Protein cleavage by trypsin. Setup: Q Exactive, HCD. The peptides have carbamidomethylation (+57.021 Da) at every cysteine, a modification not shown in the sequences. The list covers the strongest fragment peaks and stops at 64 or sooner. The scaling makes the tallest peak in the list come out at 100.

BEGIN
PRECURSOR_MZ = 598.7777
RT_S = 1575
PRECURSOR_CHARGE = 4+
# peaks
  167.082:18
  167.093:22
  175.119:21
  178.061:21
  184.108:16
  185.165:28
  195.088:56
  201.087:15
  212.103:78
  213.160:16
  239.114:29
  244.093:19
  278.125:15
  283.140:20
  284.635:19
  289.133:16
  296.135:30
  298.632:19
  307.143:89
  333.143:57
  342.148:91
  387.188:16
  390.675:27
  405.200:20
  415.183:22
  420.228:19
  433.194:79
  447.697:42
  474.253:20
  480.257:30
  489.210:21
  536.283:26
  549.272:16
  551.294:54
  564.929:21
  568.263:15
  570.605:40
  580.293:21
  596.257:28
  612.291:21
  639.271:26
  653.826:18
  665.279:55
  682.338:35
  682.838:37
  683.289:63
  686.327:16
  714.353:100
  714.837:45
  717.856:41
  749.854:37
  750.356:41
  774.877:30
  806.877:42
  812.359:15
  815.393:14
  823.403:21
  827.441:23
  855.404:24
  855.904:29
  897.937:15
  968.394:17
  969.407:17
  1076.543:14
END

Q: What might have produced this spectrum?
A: GHTHYSPNAGFM(+15.99)ELREEICK, probability 99%

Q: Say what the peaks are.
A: a2 at 167.093 | internal PN-CO at 184.108 | b2 at 195.088 | internal PN at 212.103 | internal HT at 239.114 | b3-H2O at 278.125 | internal PNA at 283.140 | y2-H2O at 289.133 | b3 at 296.135 | b5²⁺ at 298.632 | y2 at 307.143 | b6-H2O²⁺ at 333.143 | b6²⁺ at 342.148 | b7²⁺ at 390.675 | a4 at 405.200 | b4-H2O at 415.183 | y3 at 420.228 | b4 at 433.194 | b8²⁺ at 447.697 | y7²⁺ at 474.253 | internal THYS at 489.210 | y4 at 549.272 | a5 at 568.263 | y14³⁺ at 570.605 | y9-CH4SO²⁺ at 580.293 | b5 at 596.257 | y9²⁺ at 612.291 | b6-H2O at 665.279 | b6 at 683.289 | y12-CH4SO²⁺ at 717.856 | y12²⁺ at 749.854 | y12²⁺ iso1 at 750.356 | y13-CH4SO²⁺ at 774.877 | y13²⁺ at 806.877 | y14-CH4SO²⁺ at 823.403 | y14²⁺ at 855.404 | y14²⁺ iso1 at 855.904 | y8 at 1076.543

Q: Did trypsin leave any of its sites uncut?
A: The count is 1, after R15.

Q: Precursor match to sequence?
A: Against the calculated m/z of 598.7757, the error is +3.4 ppm.

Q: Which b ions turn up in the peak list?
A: b2, b3, b4, b5, b6, b7 and b8.